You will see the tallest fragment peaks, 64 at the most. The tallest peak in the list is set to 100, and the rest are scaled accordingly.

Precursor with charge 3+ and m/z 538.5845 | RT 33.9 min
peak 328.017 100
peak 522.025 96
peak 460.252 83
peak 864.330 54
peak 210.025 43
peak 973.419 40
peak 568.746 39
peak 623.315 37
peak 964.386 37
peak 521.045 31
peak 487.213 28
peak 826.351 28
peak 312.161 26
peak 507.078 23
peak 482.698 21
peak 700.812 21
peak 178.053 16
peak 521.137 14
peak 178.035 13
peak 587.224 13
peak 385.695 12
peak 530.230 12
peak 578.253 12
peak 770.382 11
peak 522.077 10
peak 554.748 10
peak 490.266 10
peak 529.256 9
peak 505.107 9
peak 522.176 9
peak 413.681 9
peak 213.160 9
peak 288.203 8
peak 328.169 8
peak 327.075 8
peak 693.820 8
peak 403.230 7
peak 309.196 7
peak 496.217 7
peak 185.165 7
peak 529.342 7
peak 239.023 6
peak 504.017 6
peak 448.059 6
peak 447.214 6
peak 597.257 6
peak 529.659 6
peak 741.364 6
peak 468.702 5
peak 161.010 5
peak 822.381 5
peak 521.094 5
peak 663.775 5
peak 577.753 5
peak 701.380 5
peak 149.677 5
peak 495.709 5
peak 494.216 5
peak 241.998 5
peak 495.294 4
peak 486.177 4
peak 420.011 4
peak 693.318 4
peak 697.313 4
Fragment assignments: 288.203 -> y2; 312.161 -> y5++; 385.695 -> y6++; 403.230 -> y3; 413.681 -> b6-H2O++; 460.252 -> y4; 487.213 -> b7-H2O++; 496.217 -> b7++; 568.746 -> b8-H2O++; 577.753 -> b8++; 597.257 -> b9-H2O++; 623.315 -> y5; 663.775 -> b10++; 693.318 -> y10++; 697.313 -> b5-H2O; 770.382 -> y6; 826.351 -> b6-H2O; 973.419 -> b7-H2O
Candidates, best first:
#1 EVWHYEFYGDLR (secure)
Mods: none; Calculated mass: 1612.7310 Da; Explained intensity: 34%; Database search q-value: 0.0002; Precursor neutral mass: 1612.732 Da; Residues whose order the peaks leave open: E1-V2, W3-E6, L11-R12

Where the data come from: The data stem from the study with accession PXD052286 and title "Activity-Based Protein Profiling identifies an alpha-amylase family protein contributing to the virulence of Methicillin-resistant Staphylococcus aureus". The sample was taken from Staphylococcus aureus. The sample: strain: USA300 JE2; material: cells; medium: tryptic soy agar with 100 mM MgCl2; time: 24 h growth; extract: streptavidin enrichment of probe-labelled proteins. Protein cleavage by trypsin. Instrument: LTQ Orbitrap, CID.